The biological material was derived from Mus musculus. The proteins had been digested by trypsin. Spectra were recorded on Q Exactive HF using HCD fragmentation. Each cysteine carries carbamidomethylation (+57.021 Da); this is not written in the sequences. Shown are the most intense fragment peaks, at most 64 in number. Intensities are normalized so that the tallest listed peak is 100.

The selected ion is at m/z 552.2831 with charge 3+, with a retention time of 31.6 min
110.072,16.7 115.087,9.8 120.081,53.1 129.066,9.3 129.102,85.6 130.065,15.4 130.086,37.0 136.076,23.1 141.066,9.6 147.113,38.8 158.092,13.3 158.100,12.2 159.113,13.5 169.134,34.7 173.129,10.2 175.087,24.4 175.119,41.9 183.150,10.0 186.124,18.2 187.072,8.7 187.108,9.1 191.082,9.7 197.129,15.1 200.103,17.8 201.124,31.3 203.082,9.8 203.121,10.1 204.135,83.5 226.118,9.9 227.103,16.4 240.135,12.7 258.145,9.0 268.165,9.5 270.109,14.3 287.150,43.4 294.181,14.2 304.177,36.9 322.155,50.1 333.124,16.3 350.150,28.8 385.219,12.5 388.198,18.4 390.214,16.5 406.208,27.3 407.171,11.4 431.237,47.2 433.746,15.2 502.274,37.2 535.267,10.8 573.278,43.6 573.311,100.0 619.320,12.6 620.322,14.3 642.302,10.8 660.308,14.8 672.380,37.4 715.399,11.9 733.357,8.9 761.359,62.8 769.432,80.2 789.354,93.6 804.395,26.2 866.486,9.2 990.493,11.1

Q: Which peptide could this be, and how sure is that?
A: FRPGDSEPPVAAGAQR (confident)

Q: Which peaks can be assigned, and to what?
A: 573.31 y6, 789.35 b7, 769.43 y8, 761.36 a7, 120.08 immonium F, 431.24 y4, 573.28 b5, 287.15 b2-NH3, 175.12 y1, 672.38 y7, 502.27 y5, 304.18 b2, 169.13 internal PV-CO, 200.10 internal AQ, 227.10 internal EP, 433.75 y9(2+), 197.13 internal PV, 660.31 b6, 270.11 internal PGD, 294.18 internal PPV, 158.09 y1-NH3, 385.22 y8(2+), 642.30 b6-H2O, 268.17 internal PVA, 129.07 internal AG, 866.49 y9

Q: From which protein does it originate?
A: Zyxin (Zyx, Q62523), residues 39 to 54.

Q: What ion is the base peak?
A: Assignment for m/z 573.311: y6, i.e. the last 6 residues (AAGAQR), charge 1+.